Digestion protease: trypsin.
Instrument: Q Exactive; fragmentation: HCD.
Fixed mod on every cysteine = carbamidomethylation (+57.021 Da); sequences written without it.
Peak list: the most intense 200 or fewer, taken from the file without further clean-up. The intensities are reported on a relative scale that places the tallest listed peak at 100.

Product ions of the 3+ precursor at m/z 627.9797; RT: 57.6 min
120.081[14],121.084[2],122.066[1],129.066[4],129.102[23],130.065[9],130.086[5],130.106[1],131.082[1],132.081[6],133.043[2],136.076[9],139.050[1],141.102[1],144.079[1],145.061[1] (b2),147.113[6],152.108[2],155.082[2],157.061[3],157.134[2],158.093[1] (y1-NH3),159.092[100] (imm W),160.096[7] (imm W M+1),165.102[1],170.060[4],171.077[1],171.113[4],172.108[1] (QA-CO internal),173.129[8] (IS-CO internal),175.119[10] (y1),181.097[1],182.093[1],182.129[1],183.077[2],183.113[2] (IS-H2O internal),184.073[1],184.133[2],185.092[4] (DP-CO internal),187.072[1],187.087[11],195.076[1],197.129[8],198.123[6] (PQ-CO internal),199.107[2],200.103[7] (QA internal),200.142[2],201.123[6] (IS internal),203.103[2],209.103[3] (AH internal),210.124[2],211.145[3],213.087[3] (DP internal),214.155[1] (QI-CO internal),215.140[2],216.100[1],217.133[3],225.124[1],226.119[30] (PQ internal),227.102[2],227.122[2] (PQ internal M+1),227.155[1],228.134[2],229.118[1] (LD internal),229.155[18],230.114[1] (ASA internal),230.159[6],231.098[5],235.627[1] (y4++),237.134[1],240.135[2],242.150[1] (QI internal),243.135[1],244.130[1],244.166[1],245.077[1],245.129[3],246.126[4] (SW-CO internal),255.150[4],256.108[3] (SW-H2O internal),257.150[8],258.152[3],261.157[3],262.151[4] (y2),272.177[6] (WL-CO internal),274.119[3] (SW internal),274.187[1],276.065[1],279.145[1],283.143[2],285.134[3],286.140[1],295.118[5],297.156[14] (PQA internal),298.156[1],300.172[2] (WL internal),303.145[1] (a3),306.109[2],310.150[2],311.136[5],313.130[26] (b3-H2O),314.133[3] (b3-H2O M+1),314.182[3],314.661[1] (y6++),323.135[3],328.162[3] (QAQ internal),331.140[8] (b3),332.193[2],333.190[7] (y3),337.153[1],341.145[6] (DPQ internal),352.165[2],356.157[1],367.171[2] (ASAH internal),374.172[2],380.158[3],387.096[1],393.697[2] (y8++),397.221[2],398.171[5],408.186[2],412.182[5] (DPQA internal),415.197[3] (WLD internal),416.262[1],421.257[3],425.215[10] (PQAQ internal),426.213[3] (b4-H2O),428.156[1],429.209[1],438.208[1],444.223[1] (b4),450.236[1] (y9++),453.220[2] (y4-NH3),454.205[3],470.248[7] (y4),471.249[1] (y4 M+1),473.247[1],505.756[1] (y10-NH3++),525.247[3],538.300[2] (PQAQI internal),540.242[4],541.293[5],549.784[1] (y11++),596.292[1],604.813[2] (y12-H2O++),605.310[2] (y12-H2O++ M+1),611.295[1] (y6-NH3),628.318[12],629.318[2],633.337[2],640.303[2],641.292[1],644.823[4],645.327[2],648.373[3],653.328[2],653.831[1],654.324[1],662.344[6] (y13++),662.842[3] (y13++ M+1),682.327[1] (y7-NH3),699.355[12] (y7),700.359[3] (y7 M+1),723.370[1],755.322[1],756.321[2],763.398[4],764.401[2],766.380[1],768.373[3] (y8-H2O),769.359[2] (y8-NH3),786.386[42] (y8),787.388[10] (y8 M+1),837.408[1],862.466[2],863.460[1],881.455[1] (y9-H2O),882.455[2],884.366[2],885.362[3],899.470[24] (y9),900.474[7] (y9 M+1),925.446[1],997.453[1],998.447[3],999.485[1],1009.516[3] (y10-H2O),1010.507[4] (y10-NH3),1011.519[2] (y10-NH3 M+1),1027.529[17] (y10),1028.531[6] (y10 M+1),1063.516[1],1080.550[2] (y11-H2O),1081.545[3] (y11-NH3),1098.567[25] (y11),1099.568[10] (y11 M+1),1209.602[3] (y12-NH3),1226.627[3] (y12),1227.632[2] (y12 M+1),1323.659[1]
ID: GSWLDPQAQISASAHASR
Confidence: 99%
PTMs: none
Chemical formula: C80H124N26O27
Monoisotopic mass: 1880.9129 Da
Mass error: +2.3 ppm
Matched intensity: 60%
Bond coverage: 15 of 17
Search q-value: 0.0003
Precursor neutral mass: 1880.917 Da